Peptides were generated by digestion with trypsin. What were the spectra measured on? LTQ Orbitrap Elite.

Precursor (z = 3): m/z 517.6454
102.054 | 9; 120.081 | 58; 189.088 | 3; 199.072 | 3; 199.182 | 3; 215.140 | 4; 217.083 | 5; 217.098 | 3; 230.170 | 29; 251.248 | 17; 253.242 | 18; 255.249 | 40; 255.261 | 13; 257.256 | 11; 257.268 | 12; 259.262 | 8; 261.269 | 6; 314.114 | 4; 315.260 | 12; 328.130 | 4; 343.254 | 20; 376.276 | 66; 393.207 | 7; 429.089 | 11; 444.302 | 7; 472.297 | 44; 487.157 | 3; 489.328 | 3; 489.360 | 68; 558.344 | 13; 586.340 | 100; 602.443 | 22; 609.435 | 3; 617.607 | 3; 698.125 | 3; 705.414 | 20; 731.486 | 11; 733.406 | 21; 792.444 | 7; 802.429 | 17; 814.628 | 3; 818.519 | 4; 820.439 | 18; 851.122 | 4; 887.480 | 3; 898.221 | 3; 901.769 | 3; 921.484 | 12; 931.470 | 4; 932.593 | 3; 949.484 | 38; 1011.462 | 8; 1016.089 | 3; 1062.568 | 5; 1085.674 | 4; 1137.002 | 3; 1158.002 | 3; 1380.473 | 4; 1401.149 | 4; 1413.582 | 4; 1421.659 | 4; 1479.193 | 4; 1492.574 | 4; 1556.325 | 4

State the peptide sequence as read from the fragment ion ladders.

Precursor: m/z 517.6454; charge: 3+; neutral mass: 1549.914 Da.

For the y series, read from the C-terminus and start from water plus a proton (19.018):
y1 376.276: +357.258 = K(+229.16)
y2 489.360: +113.084 = L/I
y3 602.443: +113.083 = L/I
y4 731.486: +129.043 = E
y5 818.519: +87.033 = S
From: last y ion; to: whole peptide (MH+); difference: 732.40 = a stretch of undetermined residues

The b series goes from the N-terminus, and its starting value is a proton (1.007):
b1 343.254: +342.247 = L/I with the terminal +229.16
b2 472.297: +129.043 = E
b3 586.340: +114.043 = N
b4 733.406: +147.066 = F
b5 820.439: +87.033 = S
b6 949.484: +129.045 = E
b7 1062.568: +113.084 = L/I
From the last b ion to the whole peptide (MH+, less water): 470.34 = possibly K(+229.16) + L/I (order not shown)

Matched to [+229.1629]-LENFSELLK[+229.1629], 1549.912 Da calc. Caveat: nothing in these steps tells L from I.

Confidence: 99%
Marked peaks: 102.054 = E immonium | 120.081 = F immonium | 189.088 = internal-SE-CO | 199.072 = internal-SE-H2O | 217.083 = internal-SE | 230.170 = cleaved tag | 315.260 = a1 | 343.254 = b1 | 376.276 = y1 | 444.302 = a2 | 472.297 = b2 | 489.360 = y2 | 558.344 = a3 | 586.340 = b3 | 602.443 = y3 | 705.414 = a4 | 731.486 = y4 | 733.406 = b4 | 792.444 = a5 | 802.429 = b5-H2O | 818.519 = y5 | 820.439 = b5 | 921.484 = a6 | 931.470 = b6-H2O | 949.484 = b6 | 1062.568 = b7